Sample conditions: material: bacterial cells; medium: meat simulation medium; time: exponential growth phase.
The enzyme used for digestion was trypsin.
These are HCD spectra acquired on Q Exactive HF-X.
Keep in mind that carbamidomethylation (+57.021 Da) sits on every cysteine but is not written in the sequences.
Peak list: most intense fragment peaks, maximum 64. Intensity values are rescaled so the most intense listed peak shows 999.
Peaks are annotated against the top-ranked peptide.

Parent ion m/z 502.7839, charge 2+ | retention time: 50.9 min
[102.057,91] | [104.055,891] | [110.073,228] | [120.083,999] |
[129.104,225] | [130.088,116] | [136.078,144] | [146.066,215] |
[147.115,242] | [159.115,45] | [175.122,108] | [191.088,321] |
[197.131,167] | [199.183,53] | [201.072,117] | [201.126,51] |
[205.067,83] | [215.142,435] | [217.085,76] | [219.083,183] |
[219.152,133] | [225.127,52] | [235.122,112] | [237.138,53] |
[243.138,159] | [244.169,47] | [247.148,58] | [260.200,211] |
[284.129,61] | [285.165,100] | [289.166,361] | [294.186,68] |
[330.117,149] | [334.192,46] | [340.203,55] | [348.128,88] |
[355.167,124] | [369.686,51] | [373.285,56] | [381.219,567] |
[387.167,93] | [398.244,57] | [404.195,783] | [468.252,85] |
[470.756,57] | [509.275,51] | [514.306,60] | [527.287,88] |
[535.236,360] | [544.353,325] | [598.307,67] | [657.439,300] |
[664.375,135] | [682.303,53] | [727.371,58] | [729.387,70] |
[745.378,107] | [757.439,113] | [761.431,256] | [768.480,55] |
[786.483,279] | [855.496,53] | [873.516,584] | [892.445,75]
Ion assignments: 104.055: immonium M | 873.516: y8 | 544.353: y5 | 191.088: a2 | 657.439: y6 | 786.483: y7 | 147.115: y1 | 129.104: y1-H2O | 260.200: y2 | 219.083: b2 | 330.117: b3-H2O | 201.072: b2-H2O | 130.088: y1-NH3 | 102.057: immonium E | 348.128: b3 | 398.244: LGNL internal | 373.285: y3 | 768.480: y7-H2O | 244.169: y4(2+)
Match: MSELGNLLK
Match probability: 0.99
Elemental formula: C43H77N11O14S
Matched intensity: 38%
Cleavages seen: 8 of 8
Measured neutral mass: 1003.553 Da